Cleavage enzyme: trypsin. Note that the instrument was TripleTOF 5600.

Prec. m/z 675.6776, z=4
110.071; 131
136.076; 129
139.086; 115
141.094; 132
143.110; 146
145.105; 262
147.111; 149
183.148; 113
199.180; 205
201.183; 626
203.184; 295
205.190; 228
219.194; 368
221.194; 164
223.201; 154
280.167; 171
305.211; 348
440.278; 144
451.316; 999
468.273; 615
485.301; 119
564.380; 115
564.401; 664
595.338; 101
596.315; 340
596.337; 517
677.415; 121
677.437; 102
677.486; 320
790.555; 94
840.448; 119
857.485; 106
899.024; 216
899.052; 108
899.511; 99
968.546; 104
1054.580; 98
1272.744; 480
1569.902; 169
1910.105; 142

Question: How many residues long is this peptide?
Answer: Number of residues: 16.

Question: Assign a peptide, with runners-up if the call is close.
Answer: [+304.2054]-YQPFK[+304.2054]PLSIGGIIILK[+304.2054], 99%

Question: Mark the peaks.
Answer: 136.08 [Imm-Y] | 305.21 [intact tag] | 440.28 [a1] | 451.32 [y1] | 468.27 [b1] | 564.40 [y2] | 596.34 [b2] | 677.49 [y3] | 790.56 [y4] | 840.45 [b4] | 899.02 [b11^2+] | 1272.74 [b5] | 1569.90 [b8] | 1910.11 [b12]

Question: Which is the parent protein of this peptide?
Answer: 26S proteasome non-ATPase regulatory subunit 1 (PSMD1, A0ABI7YI52), residues 913 to 928.

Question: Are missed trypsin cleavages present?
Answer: Zero.

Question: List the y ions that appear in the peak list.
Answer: y1, y2, y3 and y4.